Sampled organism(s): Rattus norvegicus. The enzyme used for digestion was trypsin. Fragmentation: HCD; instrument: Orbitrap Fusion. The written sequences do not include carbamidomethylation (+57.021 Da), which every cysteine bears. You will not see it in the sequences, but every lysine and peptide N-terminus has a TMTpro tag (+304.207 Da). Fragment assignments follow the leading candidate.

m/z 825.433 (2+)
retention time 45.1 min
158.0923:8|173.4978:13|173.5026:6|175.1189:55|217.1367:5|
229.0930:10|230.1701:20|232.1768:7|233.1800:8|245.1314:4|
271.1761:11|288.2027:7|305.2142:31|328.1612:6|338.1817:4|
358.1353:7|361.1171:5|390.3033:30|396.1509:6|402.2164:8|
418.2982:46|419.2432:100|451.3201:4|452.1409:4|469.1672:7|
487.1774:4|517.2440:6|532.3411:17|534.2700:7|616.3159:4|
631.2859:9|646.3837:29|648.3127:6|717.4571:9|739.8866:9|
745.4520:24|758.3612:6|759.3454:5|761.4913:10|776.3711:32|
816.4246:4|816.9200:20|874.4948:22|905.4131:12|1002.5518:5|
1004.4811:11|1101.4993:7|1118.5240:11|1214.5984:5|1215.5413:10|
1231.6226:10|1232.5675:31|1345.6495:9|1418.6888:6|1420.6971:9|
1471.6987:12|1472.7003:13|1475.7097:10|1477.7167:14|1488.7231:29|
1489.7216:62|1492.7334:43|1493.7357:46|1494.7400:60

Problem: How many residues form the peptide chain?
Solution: Residues: 11.

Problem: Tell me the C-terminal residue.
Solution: R (arginine).

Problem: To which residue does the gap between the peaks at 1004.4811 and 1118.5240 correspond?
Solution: The difference is 114.0429, which corresponds to asparagine (N), residue mass 114.0429.

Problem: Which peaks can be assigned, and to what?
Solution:
- y1, 175.1189
- y2, 288.2027
- y3, 419.2432
- y4, 534.2700
- y5, 648.3127
- y6, 776.3711
- y7, 905.4131
- y8, 1004.4811
- y9, 1118.5240
- y10, 1232.5675
- b1, 418.2982
- b2, 532.3411
- b3, 646.3837
- b4, 745.4520
- b5, 874.4948
- b6, 1002.5518
- b8, 1231.6226
- y1-NH3, 158.0923
- y2-NH3, 271.1761
- y3-NH3, 402.2164
- y4-NH3, 517.2440
- y5-NH3, 631.2859
- y6-H2O, 758.3612
- y6-NH3, 759.3454
- y9-NH3, 1101.4993
- y10-NH3, 1215.5413
- b8-NH3, 1214.5984
- a1, 390.3033
- a4, 717.4571
- prec-H2O^2, 816.4246
- prec-NH3^2, 816.9200
- int ML-CO, 217.1367
- int NN, 229.0930
- int ML, 245.1314
- int NNV, 328.1612
- int QND, 358.1353
- int NDM, 361.1171
- int EQND, 487.1774
- whole tag, 305.2142

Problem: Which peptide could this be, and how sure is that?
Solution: INNVEQNDMLR (prob. 0.99)

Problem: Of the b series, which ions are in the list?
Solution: b1, b2, b3, b4, b5, b6 and b8.

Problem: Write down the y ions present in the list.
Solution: y1, y2, y3, y4, y5, y6, y7, y8, y9 and y10.

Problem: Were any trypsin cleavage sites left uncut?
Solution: It has none.

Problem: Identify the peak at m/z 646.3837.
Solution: The peak at m/z 646.3837 is b3: the first 3 residues (INN), charge 1+.